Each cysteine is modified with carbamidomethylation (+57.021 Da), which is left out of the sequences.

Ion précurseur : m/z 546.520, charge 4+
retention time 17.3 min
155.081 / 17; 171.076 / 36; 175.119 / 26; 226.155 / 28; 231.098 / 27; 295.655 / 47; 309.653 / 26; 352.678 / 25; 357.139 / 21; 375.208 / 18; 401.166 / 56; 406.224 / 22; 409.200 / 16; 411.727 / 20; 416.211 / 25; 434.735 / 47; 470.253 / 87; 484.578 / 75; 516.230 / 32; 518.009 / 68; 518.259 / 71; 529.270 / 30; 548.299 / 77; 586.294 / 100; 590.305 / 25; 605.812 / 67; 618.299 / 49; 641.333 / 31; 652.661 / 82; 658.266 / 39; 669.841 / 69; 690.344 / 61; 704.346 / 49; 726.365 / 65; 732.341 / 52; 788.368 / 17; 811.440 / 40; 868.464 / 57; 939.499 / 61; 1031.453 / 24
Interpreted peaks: 175.12 = y1 +R | 529.27 = y5 | 586.29 = y6 +G | 811.44 = y8 +PK | 406.22 = y8^2 | 868.46 = y9 +G | 434.74 = y9^2 | 939.50 = y10 +A | 470.25 = y10^2 | 548.30 = y12^2 +GV | 605.81 = y13^2 +D | 641.33 = y14^2 +A | 669.84 = y15^2 +G | 726.37 = y16^2 +P[Oxidation] | 484.58 = y16^3 | 652.66 = y21^3 | 690.34 = y22^3 +P[Oxidation] | 518.01 = y22^4 | 732.34 = b8 | 704.35 = a8 | 155.08 = GP internal | 171.08 = GP[Oxidation] internal | 226.16 = PK internal | 357.14 = P[Oxidation]GAD internal | 618.30 = P[Oxidation]GSRGF internal | 518.26 = y22^4 iso1
Plausible peptides:
- GGP[Oxidation]GSRGFP[Oxidation]GADGVAGPKGPAGER [medium]
Neutral mass: 2182.051 Da

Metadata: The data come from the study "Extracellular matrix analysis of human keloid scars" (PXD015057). The sample derives from Homo sapiens. Sample details: material: dermis (de-epithelialized skin); extract: 4 M guanidine hydrochloride (integral ECM fraction). Enzyme: trypsin. The mass spectrometer was Q Exactive.